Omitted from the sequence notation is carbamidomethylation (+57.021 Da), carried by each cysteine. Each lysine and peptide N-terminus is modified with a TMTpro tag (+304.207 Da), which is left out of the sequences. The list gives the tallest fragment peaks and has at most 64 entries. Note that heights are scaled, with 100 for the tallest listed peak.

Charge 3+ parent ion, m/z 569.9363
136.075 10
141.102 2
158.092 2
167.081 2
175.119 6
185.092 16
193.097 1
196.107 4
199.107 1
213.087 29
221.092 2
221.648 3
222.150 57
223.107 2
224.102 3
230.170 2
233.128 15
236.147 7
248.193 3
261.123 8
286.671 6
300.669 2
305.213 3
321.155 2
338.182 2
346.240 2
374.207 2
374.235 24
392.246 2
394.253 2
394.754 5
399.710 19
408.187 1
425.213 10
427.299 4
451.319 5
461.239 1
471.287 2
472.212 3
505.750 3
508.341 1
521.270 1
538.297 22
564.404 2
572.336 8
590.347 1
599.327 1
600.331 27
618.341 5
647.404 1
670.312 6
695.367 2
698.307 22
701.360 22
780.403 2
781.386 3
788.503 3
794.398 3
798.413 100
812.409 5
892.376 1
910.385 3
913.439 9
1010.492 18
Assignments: y1 +R = 175.119, y2 +Y = 338.182, y3 +S = 425.213, y4 +L = 538.297, y5 +Y = 701.360, y6 +P = 798.413, y6(2+) = 399.710, y7 +D = 913.439, y8 +P = 1010.492, y8(2+) = 505.750, b1 +S(ph) = 472.212, b3 +PE = 698.307, b5 +PD = 910.385, y1-17 = 158.092, y2-17 = 321.155, y3-17 = 408.187, y4-17 = 521.270, y6-18 = 780.403, y6-17 = 781.386, b2-98 = 471.287, b3-98 = 600.331, b5-98 = 812.409, b5-18 = 892.376, a3 = 670.312, internal PD-28 = 185.092, internal PD = 213.087, internal PY-28 = 233.128, internal PY = 261.123, internal PYL = 374.207, internal PYLS = 461.239, imm(Y) = 136.075, cleaved tag = 305.213
Peptide matches:
  S(ph)PEPDPYLSYR | 99%
Calculated monoisotopic mass: 1706.7878 Da
Precursor error: -0.4 ppm
Intensity explained: 69%
Stretches of unproven order: P2-E3

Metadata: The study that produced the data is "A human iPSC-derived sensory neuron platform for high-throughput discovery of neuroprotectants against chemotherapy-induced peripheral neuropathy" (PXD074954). The biological source of the sample is Homo sapiens. Sample conditions: run type: fraction series; extract: Fe-NTA phosphopeptide enrichment; fraction: 7. enzyme=trypsin. Acquisition: HCD on Orbitrap Ascend.